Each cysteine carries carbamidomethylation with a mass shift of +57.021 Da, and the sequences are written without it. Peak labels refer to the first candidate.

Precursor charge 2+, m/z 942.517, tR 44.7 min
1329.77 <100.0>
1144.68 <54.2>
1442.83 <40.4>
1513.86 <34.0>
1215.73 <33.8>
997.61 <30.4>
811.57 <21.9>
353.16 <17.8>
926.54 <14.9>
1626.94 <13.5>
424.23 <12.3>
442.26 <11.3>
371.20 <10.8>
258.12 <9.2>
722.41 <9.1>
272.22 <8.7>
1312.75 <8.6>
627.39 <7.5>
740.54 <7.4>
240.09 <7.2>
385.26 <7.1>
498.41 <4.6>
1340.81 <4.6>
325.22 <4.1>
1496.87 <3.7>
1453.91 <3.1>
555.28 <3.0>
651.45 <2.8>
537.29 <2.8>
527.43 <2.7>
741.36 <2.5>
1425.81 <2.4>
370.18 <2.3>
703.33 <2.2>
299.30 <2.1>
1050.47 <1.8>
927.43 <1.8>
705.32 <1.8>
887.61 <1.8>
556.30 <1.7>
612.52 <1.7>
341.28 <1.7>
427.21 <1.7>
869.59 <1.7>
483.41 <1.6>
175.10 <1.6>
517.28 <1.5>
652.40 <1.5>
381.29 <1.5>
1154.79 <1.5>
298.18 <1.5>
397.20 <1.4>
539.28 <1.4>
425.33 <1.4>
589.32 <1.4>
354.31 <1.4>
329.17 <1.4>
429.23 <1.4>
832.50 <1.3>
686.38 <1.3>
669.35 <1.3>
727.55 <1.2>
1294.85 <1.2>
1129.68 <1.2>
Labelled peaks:
240.09 b2-H2O
258.12 b2
272.22 y2
353.16 b3-H2O
371.20 b3
385.26 y3
424.23 b4-H2O
442.26 b4
498.41 y4
527.43 a5
537.29 b5-H2O
555.28 b5
627.39 y5
651.45 b6-H2O
669.35 b6
722.41 b7-H2O
740.54 y6
741.36 y6 iso1
811.57 y7
926.54 y8
927.43 y8 iso1
997.61 y9
1144.68 y10
1215.73 y11
1312.75 y12-NH3
1329.77 y12
1425.81 y13-NH3
1442.83 y13
1496.87 y14-NH3
1513.86 y14
1626.94 y15
Hits:
* EQLAINAFADALEIIPR	0.99
Formula: C85H138N22O26
Monoisotopic mass: 1883.0153 Da
Matched intensity: 89%
Backbone bonds with an ion: 14 of 16
Observed mass: 1883.019 Da
Order taken from the database: E1-Q2, P16-R17

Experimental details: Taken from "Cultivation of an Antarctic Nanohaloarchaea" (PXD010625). Sample details: run type: fraction series; organism: Candidatus Nanohaloarchaeum antarcticus with Halorubrum lacusprofundi (enrichment co-culture); material: cells (whole cell protein extract); extract: SDS-PAGE gel slice, in-gel trypsin digest; fraction: gel slice 52-95 kDa. The digestion used trypsin. Instrument = Orbitrap Fusion Lumos. Fragment tolerance: 0.5 m/z.